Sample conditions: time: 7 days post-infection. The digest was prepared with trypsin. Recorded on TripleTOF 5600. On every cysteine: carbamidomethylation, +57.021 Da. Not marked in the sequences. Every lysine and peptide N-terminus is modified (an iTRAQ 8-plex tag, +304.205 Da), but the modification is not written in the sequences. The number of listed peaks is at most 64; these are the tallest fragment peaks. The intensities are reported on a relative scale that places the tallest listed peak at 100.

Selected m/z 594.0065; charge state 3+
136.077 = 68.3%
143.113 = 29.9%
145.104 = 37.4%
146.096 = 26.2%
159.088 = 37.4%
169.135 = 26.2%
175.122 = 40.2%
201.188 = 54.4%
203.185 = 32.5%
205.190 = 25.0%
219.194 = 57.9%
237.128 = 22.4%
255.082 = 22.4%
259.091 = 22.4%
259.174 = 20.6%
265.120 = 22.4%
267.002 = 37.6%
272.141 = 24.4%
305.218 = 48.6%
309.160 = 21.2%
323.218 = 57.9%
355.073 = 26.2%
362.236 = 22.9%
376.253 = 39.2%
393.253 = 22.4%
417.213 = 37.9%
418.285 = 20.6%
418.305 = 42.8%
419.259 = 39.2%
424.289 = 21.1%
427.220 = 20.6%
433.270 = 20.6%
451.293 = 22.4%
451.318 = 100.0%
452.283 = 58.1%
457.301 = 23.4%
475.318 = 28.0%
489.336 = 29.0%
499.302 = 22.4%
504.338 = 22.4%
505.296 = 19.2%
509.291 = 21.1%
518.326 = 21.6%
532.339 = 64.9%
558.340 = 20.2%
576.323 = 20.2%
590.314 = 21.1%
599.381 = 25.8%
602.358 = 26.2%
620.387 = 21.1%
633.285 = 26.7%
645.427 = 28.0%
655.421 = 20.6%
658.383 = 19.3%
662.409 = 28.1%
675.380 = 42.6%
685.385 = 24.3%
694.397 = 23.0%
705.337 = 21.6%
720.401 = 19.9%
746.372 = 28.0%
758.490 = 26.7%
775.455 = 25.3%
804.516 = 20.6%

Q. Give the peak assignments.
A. 175.122 y1, 417.213 y3, 633.285 y5, 746.372 y6, 419.259 b1, 532.339 b2, 645.427 b3, 272.141 y2-NH3, 504.338 a2, 136.077 imm(Y)

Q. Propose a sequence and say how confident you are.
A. NLILYLLTDQNR
Chance of being right: 95%